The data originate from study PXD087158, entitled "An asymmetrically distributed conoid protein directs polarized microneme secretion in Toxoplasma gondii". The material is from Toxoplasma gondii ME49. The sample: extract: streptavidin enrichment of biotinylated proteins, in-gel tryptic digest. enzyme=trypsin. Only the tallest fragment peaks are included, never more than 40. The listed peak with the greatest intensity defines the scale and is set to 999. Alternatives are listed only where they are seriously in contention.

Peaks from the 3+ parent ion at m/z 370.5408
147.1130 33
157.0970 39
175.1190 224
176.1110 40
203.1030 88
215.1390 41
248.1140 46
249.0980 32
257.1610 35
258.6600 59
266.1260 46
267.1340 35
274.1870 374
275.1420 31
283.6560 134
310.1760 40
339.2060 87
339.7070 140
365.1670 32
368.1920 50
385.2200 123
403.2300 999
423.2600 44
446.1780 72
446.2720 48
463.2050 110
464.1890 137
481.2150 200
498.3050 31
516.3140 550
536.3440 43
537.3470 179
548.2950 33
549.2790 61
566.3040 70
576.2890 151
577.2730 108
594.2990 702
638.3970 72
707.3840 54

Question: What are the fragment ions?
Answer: 175.1190 y(1) +R, 274.1870 y(2) +V, 403.2300 y(3) +E, 516.3140 y(4) +I, 258.6600 y(4)^2, 266.1260 b(2) +QH, 481.2150 b(5) +GTG, 594.2990 b(6) +L, 707.3840 b(7) +I, 257.1610 y(2)-NH3, 385.2200 y(3)-H2O, 498.3050 y(4)-H2O, 248.1140 b(2)-H2O, 249.0980 b(2)-NH3, 463.2050 b(5)-H2O, 464.1890 b(5)-NH3, 576.2890 b(6)-H2O, 577.2730 b(6)-NH3, 566.3040 a(6)

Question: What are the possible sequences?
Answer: QHGTGLIEVR 0.99

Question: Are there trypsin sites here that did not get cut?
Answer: None.

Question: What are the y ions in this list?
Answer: y1, y2, y3 and y4.

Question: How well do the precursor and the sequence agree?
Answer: Error +1.5 ppm vs. calculated m/z 370.5402.

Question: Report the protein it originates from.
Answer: Prohibitin (TGME49_243950, A0A125YRG3), residues 230 to 239.